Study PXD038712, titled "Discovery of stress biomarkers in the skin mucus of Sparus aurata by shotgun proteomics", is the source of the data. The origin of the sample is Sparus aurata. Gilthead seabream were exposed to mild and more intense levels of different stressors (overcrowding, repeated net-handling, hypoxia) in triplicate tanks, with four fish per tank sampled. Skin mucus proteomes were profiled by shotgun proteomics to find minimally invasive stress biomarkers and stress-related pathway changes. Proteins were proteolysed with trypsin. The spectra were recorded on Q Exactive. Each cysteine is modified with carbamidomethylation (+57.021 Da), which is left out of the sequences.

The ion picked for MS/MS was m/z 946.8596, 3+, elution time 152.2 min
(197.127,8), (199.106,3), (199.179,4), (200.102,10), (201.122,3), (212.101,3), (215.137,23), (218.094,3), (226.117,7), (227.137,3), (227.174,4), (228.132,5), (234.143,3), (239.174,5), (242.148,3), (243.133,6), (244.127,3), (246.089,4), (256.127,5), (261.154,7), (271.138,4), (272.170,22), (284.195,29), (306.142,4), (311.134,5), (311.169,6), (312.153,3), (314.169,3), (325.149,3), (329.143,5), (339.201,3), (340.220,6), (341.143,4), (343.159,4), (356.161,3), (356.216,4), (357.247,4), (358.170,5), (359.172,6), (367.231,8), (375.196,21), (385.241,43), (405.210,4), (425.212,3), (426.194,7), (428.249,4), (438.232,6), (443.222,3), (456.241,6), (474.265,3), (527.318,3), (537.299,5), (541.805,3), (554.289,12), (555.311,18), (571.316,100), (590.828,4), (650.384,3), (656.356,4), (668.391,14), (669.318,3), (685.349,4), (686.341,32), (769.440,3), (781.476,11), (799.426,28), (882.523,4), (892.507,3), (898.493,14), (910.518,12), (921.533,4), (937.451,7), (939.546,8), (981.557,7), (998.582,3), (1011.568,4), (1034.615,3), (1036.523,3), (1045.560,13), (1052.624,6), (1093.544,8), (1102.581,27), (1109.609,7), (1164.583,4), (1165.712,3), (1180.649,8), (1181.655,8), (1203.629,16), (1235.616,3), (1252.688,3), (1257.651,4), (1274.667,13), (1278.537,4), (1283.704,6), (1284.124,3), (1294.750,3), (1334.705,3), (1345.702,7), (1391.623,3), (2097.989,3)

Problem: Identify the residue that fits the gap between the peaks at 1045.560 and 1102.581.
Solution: The interval measures 57.021 and matches glycine (G), residue mass 57.021.

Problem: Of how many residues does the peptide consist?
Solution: The peptide has 28 residues.

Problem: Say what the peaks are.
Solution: 261.154 y2, 375.196 y3, 474.265 y4, 571.316 y5, 686.341 y6, 799.426 y7, 898.493 y8, 1045.560 y9, 1102.581 y10, 1203.629 y11, 1274.667 y12, 1345.702 y13, 284.195 b3, 385.241 b4, 939.546 b10, 1052.624 b11, 1165.712 b12, 1294.750 b13, 244.127 y2-NH3, 358.170 y3-NH3, 554.289 y5-NH3, 669.318 y6-NH3, 367.231 b4-H2O, 921.533 b10-H2O, 1034.615 b11-H2O, 357.247 a4, 197.127 int. PV, 199.106 int. TP, 199.179 int. LL-CO, 200.102 int. AQ, 201.122 int. SL, 215.137 int. LT, 227.174 int. LL, 243.133 int. LE, 256.127 int. TPG, 271.138 int. AQA, 306.142 int. TGF, 311.134 int. EAQ-H2O, 311.169 int. PVN, 312.153 int. DPV, 314.169 int. LEA, 329.143 int. EAQ, 343.159 int. PGTS, 356.216 int. LLE, 405.210 int. TGFV, 425.212 int. PVNN, 426.194 int. DPVN, 456.241 int. PGTSL, 555.311 int. PGTSLV

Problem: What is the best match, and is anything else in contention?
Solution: GLLTPGTSLVLLEAQAATGFVIDPVNNK (high, 99%)

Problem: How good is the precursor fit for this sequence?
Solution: The calculated m/z is 946.8586, so the error is +1.1 ppm.

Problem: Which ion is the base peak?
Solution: m/z 571.316 is labelled y5, which refers to the last 5 residues (PVNNK), charge 1+.